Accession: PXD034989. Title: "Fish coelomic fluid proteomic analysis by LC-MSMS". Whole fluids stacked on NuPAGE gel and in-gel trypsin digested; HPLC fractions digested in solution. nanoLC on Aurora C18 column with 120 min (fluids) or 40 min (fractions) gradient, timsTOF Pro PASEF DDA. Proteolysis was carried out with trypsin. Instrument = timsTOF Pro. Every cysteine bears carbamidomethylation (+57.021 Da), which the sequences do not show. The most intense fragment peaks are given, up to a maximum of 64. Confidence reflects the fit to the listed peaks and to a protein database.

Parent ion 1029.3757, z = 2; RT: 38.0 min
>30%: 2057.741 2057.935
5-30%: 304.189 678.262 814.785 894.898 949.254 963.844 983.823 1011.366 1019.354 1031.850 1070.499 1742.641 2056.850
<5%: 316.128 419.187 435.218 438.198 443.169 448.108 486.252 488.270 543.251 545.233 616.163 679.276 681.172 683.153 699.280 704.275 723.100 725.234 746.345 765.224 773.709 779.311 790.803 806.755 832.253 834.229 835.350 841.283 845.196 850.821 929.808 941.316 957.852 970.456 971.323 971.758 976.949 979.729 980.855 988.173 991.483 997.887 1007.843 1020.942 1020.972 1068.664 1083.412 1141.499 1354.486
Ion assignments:
mz,ion
419.187,y3
678.262,y6
779.311,y7
1354.486,y12
1742.641,y15
316.128,b2
704.275,b5
545.233,y5-H2O
806.755,y14-NH3²⁺
2057.741,precursor
Proposed sequence: EWLCDGDQDCTDGSDER
Match probability: 90%
Close rivals: none
Bonds covered: 5 of 16; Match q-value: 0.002; Precursor neutral mass: 2056.737 Da; Residues the ladder does not order: E1-W2, L3-D5, G6-C10, D12-S14, D15-R17